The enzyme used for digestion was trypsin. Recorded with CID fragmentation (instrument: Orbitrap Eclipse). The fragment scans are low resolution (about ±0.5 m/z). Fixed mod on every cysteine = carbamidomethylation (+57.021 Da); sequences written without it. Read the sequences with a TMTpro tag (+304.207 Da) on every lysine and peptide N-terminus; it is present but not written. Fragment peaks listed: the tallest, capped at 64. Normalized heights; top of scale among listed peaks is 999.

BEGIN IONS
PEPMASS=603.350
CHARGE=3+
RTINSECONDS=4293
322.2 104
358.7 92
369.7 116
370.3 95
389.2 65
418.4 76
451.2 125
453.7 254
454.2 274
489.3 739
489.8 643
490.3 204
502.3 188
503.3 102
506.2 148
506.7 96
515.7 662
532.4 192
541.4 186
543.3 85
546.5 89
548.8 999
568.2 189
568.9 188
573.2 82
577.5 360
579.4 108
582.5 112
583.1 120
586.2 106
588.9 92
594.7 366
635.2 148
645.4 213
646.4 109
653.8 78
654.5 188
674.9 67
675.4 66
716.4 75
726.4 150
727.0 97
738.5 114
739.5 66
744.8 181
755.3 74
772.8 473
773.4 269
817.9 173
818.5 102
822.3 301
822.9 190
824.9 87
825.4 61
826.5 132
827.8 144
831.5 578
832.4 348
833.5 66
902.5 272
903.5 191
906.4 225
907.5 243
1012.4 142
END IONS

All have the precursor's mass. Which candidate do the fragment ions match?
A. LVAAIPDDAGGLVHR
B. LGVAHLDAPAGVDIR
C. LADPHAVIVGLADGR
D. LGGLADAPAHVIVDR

The peptide is LGGLADAPAHVIVDR (D). Matching b and y ions: 6 for A, 9 for B, 3 for C and 17 for D.

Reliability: confident
Peak identities: 369.7 is y6(2+), 389.2 is y3, 418.4 is b1, 454.2 is y8(2+), 489.3 is y9(2+), 502.3 is y4, 532.4 is b3, 582.5 is y11(2+), 645.4 is b4, 646.4 is b4 M+1, 653.8 is b11(2+), 716.4 is b5, 738.5 is y6, 739.5 is y6 M+1, 831.5 is b6, 832.4 is b6 M+1, 902.5 is b7, 903.5 is b7 M+1, 906.4 is y8